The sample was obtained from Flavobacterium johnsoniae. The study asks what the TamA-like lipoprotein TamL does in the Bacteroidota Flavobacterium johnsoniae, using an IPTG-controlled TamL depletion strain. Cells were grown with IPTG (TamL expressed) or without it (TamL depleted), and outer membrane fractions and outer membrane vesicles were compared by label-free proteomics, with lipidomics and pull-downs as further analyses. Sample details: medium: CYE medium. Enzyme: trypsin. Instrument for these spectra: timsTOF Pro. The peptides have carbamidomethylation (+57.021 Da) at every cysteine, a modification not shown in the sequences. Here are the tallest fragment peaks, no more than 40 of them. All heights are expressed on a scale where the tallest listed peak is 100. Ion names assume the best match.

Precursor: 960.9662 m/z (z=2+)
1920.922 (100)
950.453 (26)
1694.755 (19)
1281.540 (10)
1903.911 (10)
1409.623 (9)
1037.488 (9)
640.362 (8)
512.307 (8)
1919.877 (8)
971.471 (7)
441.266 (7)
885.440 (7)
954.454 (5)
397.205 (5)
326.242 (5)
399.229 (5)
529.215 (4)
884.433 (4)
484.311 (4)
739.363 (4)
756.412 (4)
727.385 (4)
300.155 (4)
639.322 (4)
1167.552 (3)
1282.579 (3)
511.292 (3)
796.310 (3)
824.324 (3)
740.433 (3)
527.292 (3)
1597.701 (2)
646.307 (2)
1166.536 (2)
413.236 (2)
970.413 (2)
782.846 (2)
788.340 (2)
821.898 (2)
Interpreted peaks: y3 397.205, y6 739.363, y8 950.453, y9 1037.488, y10 1166.536, y11 1281.540, y12 1409.623, y15 1694.755, b3 326.242, b4 441.266, b5 512.307, b6 640.362, b8 884.433, b9 971.471, b9-NH3 954.454, a5 484.311, precursor 1920.922
Putative peptide: ILVDAQDESPNDLNSYK (99%)
PTMs: none
Elemental formula: C82H129N21O32
Calculated monoisotopic mass: 1919.9113 Da
Error: +3.4 ppm
Organism: Flavobacterium johnsoniae
Peptide ends: one end was not made by the enzyme
Stretches of unproven order: P10-N11, D12-N14, S15-K17